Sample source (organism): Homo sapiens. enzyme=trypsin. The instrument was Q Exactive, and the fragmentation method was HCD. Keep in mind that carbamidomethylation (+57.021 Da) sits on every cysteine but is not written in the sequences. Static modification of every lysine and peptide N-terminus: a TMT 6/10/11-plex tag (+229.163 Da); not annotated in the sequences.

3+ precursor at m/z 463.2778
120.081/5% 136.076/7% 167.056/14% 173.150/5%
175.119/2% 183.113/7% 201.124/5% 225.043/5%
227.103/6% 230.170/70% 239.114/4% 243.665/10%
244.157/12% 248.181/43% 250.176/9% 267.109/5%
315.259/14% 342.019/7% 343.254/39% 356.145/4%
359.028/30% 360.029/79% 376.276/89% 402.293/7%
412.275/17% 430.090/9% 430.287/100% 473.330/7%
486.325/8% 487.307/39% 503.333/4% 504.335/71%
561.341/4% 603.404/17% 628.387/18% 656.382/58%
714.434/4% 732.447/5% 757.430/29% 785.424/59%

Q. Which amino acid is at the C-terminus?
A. Lysine, i.e. K.

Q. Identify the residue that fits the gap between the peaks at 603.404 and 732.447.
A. The spacing comes out at 129.043. That corresponds to glutamate (E), residue mass 129.043.

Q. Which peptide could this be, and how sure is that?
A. LSPEEVQK
Confidence: secure
Not ruled out: none found

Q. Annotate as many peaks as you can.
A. {"227.103": "internal PE", "230.170": "whole tag", "244.157": "y2-NH3^2", "315.259": "a1", "343.254": "b1", "356.145": "internal PEE", "376.276": "y1", "402.293": "a2", "412.275": "b2-H2O", "430.287": "b2", "486.325": "y2-H2O", "487.307": "y2-NH3", "504.335": "y2", "603.404": "y3", "628.387": "a4", "656.382": "b4", "714.434": "y4-H2O", "732.447": "y4", "757.430": "a5", "785.424": "b5"}